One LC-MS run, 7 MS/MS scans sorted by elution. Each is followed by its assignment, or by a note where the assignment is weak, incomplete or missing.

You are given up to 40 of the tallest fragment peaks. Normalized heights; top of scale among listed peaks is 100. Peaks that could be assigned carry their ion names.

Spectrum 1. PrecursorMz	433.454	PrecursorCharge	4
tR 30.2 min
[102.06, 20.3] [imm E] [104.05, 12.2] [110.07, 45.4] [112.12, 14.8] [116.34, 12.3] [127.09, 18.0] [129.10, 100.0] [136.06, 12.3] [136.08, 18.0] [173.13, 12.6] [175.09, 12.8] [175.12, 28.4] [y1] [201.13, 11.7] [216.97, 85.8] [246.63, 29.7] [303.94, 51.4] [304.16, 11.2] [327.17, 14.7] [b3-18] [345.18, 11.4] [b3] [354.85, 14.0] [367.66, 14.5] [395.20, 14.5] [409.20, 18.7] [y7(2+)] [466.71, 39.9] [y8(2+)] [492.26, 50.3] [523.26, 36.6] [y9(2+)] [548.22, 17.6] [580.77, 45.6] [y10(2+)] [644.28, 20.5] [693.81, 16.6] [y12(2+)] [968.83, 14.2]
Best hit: TKDPEDLDREEGNGR
Confidence: 90%
Next best: none close
Formula: C68H111N23O30
Backbone bonds with an ion: 6 of 14
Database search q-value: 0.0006

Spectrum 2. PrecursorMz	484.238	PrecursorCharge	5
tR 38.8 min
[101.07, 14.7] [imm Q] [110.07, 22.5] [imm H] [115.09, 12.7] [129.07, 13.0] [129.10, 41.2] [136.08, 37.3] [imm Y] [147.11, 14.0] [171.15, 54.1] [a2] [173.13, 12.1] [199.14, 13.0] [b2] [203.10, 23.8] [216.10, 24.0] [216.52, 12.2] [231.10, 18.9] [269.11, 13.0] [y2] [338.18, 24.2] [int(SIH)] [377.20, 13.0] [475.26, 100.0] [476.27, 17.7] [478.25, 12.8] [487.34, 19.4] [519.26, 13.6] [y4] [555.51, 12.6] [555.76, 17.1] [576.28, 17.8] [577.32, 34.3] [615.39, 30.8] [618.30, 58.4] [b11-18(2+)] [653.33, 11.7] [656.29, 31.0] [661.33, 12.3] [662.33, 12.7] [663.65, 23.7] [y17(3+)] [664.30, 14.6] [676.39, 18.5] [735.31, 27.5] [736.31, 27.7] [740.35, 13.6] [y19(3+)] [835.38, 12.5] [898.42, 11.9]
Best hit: VVTESQKEQHSDLDKSSIHSY
Confidence: 60%
Next best: anything else, 40%

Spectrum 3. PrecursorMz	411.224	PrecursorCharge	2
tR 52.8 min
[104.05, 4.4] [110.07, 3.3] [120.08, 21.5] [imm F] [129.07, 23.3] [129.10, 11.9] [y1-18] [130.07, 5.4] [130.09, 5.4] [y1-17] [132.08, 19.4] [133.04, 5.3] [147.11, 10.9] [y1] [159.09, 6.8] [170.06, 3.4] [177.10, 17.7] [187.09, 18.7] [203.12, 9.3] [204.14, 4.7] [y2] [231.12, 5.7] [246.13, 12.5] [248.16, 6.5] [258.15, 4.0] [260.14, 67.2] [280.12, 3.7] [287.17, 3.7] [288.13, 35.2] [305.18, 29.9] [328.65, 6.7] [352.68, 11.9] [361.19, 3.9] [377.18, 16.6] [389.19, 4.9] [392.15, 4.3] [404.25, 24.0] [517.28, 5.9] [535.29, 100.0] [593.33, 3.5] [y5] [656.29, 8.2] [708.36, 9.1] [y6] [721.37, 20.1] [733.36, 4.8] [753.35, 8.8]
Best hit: IDEFIGK
Confidence: 90%
Next best: none close
Formula: C38H60N8O12
Backbone bonds with an ion: 4 of 6
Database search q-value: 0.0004
Probably co-isolated: TWMVGTK, charge 2, m/z 411.71; its peaks: y2 248.16, b2 288.13, y3 305.18, y4 404.25, y5 535.29, y6 721.37

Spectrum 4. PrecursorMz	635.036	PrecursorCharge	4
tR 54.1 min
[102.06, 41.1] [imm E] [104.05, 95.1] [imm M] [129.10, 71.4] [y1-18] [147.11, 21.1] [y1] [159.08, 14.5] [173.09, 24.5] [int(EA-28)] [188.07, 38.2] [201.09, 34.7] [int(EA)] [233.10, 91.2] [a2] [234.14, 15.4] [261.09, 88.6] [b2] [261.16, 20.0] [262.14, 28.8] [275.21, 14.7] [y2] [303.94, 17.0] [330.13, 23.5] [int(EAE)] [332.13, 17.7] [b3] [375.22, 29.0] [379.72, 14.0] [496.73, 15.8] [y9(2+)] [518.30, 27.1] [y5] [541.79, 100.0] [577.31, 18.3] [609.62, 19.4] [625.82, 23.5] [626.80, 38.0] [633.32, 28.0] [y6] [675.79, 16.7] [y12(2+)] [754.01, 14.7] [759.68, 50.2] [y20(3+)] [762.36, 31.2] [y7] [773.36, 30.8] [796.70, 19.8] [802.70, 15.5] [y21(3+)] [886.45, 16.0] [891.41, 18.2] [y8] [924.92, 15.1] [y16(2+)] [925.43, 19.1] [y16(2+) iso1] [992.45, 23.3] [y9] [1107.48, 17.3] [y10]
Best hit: MEAEEVKEQINEDTEEDGGEKK
Confidence: 99%
Next best: none close
Formula: C102H165N27O46S
Backbone bonds with an ion: 13 of 21
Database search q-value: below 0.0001

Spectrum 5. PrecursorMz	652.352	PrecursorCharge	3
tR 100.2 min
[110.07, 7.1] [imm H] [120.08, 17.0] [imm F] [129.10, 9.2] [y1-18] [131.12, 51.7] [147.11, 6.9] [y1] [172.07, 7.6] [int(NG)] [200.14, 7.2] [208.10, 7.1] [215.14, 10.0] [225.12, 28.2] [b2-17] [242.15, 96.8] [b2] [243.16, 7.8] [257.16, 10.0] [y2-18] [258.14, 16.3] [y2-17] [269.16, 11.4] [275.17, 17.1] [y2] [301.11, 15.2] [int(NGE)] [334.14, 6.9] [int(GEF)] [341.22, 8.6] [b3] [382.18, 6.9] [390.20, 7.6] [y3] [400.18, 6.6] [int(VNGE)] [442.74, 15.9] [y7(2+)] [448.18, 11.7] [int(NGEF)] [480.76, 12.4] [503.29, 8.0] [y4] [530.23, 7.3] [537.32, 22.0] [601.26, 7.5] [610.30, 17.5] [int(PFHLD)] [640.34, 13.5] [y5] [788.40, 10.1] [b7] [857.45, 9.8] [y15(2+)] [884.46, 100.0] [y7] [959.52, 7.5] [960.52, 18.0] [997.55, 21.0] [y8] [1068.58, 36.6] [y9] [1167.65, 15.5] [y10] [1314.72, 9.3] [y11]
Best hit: LQVNGEFVALPFHLDQK
Confidence: 99%
Next best: none close
Formula: C91H139N23O25
Backbone bonds with an ion: 12 of 16
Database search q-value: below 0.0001

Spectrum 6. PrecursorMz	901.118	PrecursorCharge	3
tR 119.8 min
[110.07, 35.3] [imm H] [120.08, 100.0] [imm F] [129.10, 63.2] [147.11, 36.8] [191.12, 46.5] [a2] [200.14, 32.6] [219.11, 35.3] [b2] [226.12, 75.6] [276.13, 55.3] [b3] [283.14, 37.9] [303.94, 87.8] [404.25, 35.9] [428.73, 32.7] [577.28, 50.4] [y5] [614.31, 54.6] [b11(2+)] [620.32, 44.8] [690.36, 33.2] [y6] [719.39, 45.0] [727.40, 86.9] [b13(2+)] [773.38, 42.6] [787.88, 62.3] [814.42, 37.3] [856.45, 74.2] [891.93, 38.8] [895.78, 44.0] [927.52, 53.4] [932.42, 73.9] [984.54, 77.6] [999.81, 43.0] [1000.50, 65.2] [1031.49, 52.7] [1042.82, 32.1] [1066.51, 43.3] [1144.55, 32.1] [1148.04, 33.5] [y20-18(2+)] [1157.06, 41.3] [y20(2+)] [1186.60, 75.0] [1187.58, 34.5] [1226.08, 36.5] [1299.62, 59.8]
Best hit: FAGLSLMQLHELLEDDAQLGDMVR
Confidence: 90%
Next best: none close
Formula: C117H189N31O38S2
Backbone bonds with an ion: 7 of 23
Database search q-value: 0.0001

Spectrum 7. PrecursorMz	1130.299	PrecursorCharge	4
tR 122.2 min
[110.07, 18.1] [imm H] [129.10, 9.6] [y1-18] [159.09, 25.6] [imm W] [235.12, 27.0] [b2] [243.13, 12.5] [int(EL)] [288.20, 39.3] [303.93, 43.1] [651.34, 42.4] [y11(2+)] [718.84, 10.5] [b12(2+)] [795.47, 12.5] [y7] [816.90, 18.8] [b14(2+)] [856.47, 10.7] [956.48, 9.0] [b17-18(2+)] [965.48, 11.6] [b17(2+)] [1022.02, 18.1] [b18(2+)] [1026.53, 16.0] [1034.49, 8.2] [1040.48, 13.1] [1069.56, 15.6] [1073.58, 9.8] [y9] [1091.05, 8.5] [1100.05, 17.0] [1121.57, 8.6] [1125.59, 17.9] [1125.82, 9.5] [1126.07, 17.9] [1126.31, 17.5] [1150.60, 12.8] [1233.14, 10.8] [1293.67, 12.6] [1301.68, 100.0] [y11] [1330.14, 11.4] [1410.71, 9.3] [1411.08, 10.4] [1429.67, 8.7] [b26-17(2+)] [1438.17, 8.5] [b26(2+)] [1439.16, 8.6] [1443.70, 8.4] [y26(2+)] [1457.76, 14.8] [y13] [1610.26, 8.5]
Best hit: HPQELLTSMDFHPVPSIIGVNTDEC[Carbamidomethyl]GWGVPMFMGLDHIIK
Confidence: 90%
Next best: none close
Formula: C203H309N51O58S4
Backbone bonds with an ion: 10 of 39
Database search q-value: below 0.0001

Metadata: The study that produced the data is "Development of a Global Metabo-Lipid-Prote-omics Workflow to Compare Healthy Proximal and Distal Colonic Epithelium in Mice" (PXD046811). Sample origin: Mus musculus. Proximal and distal colonic epithelium of healthy wild-type mice were compared using a combined metabolomics, lipidomics and proteomics workflow. Each colon region was sampled from four mice in three biopsies each. The proteomics data are label-free. Sample details: genotype: wild type; health: healthy. Digestion enzyme: trypsin. Spectra from Q Exactive HF-X, fragmentation method HCD.